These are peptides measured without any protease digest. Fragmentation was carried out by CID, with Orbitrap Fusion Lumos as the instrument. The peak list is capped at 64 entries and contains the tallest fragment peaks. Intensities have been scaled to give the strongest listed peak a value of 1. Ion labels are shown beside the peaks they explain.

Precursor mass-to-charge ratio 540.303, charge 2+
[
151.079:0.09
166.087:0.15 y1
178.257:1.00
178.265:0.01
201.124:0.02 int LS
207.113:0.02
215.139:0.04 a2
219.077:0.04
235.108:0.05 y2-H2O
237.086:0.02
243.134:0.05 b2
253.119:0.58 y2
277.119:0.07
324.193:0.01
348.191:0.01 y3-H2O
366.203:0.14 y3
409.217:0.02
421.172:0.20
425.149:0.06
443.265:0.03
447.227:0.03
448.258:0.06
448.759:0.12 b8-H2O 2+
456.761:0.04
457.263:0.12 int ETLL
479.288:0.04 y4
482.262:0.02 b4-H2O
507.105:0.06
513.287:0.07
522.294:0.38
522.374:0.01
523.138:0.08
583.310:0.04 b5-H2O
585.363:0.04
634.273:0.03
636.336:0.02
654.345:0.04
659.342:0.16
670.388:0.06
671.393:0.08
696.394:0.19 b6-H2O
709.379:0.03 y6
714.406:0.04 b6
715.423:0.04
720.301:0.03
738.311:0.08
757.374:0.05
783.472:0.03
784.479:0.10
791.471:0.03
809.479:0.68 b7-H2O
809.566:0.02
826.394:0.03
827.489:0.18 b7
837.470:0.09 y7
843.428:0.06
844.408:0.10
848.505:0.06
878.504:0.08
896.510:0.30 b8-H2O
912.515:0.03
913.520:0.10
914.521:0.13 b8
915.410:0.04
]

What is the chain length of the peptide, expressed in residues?
9 amino acid residues.

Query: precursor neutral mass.
1078.591 Da, found by subtracting 1.00728 from the m/z and multiplying the difference by 2.

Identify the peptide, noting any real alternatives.
EIKETLLSF - 99%